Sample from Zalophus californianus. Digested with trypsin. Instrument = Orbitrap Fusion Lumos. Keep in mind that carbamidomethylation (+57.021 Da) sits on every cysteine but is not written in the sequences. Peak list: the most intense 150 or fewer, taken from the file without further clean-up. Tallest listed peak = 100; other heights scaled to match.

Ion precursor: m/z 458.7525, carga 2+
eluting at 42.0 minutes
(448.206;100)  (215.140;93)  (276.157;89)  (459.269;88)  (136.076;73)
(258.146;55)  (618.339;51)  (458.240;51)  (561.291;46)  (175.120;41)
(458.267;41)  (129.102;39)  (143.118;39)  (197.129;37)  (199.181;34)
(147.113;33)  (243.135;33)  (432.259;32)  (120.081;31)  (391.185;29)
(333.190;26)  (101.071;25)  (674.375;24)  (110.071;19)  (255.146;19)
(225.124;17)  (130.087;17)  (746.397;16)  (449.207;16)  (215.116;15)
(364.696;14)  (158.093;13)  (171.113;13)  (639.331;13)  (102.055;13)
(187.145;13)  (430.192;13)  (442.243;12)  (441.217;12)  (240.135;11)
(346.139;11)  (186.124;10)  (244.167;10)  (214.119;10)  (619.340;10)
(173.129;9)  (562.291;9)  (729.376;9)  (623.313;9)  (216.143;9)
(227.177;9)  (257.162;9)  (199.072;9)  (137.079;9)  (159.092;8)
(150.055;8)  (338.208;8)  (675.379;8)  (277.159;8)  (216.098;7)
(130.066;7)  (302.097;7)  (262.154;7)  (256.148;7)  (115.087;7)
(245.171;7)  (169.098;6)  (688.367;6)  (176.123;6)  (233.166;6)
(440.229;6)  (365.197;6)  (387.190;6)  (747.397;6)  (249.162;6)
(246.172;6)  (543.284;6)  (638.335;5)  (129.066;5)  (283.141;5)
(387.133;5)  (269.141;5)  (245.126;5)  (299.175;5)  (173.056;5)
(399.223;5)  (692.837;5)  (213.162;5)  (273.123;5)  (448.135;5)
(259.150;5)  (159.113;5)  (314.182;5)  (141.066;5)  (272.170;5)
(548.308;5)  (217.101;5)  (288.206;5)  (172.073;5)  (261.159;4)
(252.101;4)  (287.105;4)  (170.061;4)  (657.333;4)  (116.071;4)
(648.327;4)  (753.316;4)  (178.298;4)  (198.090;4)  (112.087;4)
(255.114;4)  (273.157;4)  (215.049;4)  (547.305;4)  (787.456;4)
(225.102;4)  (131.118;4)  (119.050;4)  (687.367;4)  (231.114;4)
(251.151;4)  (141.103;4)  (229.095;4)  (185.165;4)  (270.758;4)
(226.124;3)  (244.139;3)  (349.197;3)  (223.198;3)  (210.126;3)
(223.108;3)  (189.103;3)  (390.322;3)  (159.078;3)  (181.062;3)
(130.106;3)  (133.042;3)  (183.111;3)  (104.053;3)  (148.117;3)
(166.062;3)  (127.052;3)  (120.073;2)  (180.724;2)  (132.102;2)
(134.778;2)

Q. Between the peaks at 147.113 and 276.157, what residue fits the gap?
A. Gap 129.044: glutamate (E), residue mass 129.043.

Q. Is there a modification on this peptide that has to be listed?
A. Yes, the following: deamidation on N6.

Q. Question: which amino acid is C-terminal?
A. Lysine, i.e. K.

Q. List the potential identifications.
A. ELLIGN(+0.98)EK
Chance of being right: 99%

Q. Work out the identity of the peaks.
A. 102.055 [a1] | 129.102 [y1-H2O] | 130.087 [y1-NH3] | 130.106 [y1-H2O isotope] | 147.113 [y1] | 148.117 [y1 isotope] | 215.140 [a2] | 216.143 [a2 isotope] | 225.124 [b2-H2O] | 243.135 [b2] | 244.139 [b2 isotope] | 258.146 [y2-H2O] | 259.150 [y2-H2O isotope] | 276.157 [y2] | 277.159 [y2 isotope] | 338.208 [b3-H2O] | 391.185 [y3] | 399.223 [int. LIGN(+0.98)] | 430.192 [y4-H2O] | 448.206 [y4] | 449.207 [y4 isotope] | 543.284 [y5-H2O] | 561.291 [y5] | 562.291 [y5 isotope] | 674.375 [y6] | 675.379 [y6 isotope] | 787.456 [y7]

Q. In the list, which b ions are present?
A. b2.

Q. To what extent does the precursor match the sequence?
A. Referenced to the computed m/z of 458.7529, the error is -0.9 ppm.